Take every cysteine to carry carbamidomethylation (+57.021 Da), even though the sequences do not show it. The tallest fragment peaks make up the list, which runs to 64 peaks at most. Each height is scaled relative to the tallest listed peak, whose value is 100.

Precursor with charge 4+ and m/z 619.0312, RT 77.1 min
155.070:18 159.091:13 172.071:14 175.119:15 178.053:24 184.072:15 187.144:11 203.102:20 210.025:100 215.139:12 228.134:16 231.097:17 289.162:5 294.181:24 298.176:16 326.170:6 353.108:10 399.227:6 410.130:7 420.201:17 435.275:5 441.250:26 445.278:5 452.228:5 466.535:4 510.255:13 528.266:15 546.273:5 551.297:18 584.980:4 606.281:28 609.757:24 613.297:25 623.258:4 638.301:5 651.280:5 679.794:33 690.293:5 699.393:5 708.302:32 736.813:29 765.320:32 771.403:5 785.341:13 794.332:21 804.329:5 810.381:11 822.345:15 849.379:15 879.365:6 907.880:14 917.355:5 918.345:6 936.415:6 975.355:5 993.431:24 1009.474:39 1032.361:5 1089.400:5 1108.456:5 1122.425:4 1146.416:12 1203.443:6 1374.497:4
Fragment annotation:
294.181	y2
441.250	y3
613.297	y5
785.341	y7
651.280	y12++
679.794	y13++
708.302	y14++
736.813	y15++
765.320	y16++
822.345	y18++
879.365	y20++
907.880	y21++
203.102	b2
546.273	b5
298.176	b3-H2O
399.227	b4-H2O
528.266	b5-H2O
172.071	GGG internal
228.134	LGG internal
Peptide: TTITELGGGGGGGGGGMRGDGDGDFFK (prob. 99%)
Mods: none; Precursor error: -0.8 ppm; Intensity explained: 37%; Bond coverage: 14 of 26; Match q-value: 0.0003; Protein: Fibrinogen alpha chain (LOC106578169, A0A1S3N9Y0); Residues: 310-336; Organism: Salmo salar; Precursor neutral mass: 2472.096 Da; Residues whose order the peaks leave open: I3-E5, G16-D20, G21-D22, G23-D24, F26-K27

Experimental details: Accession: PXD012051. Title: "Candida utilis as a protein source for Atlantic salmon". Organism(s): Salmo salar. Experimental condition: material: blood plasma. Digested with trypsin. Acquisition was done on Q Exactive.